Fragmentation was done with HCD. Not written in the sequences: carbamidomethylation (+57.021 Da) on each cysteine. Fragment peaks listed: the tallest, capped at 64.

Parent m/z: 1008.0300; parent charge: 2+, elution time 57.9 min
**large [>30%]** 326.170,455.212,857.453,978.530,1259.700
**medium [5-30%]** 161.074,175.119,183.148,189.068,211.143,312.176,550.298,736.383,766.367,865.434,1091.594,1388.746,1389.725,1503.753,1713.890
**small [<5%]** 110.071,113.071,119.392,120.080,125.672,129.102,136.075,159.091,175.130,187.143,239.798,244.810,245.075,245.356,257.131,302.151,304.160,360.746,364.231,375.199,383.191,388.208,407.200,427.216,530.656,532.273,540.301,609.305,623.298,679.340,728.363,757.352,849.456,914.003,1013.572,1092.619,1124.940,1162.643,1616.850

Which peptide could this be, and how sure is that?
  GMLPLDEPAILVSEFLDR	confident

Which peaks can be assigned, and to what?
175.119	y1
550.298	y4
679.340	y5
766.367	y6
865.434	y7
978.530	y8
1091.594	y9
1162.643	y10
1259.700	y11
1388.746	y12
1503.753	y13
1616.850	y14
1713.890	y15
857.453	y15²⁺
914.003	y16²⁺
189.068	b2
302.151	b3
609.305	b6-H2O
161.074	a2
183.148	internal LP-CO
211.143	internal LP
245.075	internal DE
326.170	internal PLD
455.212	internal PLDE
623.298	internal PLDEPA
120.080	imm. F

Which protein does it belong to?
Zinc finger C3HC-type protein 1 (ZC3HC1, Q86WB0), residues 168 to 185.

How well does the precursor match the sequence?
With a calculated m/z of 1008.0295, the error comes to +0.5 ppm.

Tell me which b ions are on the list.
b2 and b3.